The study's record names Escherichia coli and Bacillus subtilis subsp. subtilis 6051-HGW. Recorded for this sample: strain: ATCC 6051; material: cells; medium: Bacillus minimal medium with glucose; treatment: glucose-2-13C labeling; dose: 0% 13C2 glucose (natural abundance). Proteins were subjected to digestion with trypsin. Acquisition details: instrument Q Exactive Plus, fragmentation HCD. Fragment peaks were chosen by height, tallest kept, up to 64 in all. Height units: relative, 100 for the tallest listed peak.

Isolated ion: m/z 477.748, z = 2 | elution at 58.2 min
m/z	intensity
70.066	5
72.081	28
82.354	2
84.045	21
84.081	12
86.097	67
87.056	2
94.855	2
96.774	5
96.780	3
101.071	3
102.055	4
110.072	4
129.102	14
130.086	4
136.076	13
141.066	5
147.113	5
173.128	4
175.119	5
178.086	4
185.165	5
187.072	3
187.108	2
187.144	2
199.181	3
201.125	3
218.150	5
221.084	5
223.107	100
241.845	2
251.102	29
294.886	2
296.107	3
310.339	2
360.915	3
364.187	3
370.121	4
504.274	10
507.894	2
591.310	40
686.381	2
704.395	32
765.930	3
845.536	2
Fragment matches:
| m/z | ion |
|---|---|
| 84.045 | immonium E-H2O |
| 86.097 | immonium L/I |
| 102.055 | immonium E |
| 136.076 | immonium Y |
| 173.128 | internal LS-CO |
| 175.119 | y1 |
| 201.125 | internal LS |
| 223.107 | a2 |
| 251.102 | b2 |
| 364.187 | b3 |
| 504.274 | y4 |
| 591.310 | y5 |
| 686.381 | y6-H2O |
| 704.395 | y6 |
Leading candidate: SYLSSIER
Estimated confidence: 0.98
Modified residues: none | Molecular formula: C41H67N11O15 | Share of listed intensity explained: 69% | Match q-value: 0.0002 | Neutral mass: 953.481 Da | Residues whose order the peaks leave open: S1-Y2, S5-E7